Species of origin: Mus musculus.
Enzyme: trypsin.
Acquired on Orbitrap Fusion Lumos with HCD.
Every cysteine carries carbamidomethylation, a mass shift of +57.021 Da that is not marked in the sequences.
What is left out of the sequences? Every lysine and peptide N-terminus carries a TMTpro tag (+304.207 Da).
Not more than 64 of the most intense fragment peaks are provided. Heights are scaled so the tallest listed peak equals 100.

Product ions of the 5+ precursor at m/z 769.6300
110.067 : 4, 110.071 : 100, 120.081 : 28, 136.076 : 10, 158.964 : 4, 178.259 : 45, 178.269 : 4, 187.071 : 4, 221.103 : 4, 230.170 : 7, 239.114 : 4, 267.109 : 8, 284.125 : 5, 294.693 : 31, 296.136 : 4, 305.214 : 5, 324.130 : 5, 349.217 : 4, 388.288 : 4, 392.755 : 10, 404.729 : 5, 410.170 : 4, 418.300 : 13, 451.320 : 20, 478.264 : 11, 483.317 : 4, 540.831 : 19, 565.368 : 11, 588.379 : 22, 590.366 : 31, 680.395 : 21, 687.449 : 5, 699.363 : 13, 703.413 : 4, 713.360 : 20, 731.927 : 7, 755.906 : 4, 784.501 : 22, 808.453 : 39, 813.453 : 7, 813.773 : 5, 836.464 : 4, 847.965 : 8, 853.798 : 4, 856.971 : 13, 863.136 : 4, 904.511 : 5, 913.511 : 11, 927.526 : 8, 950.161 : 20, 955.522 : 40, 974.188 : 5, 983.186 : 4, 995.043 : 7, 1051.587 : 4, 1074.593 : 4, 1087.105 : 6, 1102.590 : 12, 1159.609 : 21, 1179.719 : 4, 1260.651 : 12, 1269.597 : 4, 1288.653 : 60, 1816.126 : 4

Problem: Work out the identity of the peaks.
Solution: 110.07: imm(H), 120.08: imm(F), 136.08: imm(Y), 187.07: int(EG), 239.11: int(HE-CO), 267.11: int(HE), 284.13: int(PEG), 294.69: y2(2+), 305.21: whole tag, 392.76: y4(2+), 410.17: int(FFD), 451.32: y1, 483.32: b3(2+), 540.83: b4(2+), 588.38: y2, 590.37: b5(2+), 687.45: y3, 703.41: b7(2+), 731.93: b8(2+), 784.50: y4, 813.45: b9(2+), 813.77: b16(3+), 836.46: y11(2+), 847.97: b10-H2O(2+), 856.97: b10(2+), 904.51: b11-H2O(2+), 913.51: b11(2+), 950.16: b19(3+), 983.19: b20(3+), 995.04: b12(2+), 1051.59: b13(2+), 1087.11: b14(2+), 1179.72: b5

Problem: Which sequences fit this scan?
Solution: DLKDVPEGYSLYLAHEFFDVLPVHK
Chance of being right: 99%
Other candidates: n/a

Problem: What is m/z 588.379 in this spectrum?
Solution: The identity of the m/z 588.379 peak is y2: the last 2 residues (HK), charge 1+.

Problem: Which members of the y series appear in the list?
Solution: y1, y2, y3, y4 and y11.

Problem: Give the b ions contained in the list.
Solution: b3, b4, b5, b7, b8, b9, b10, b11, b12, b13, b14, b16, b19 and b20.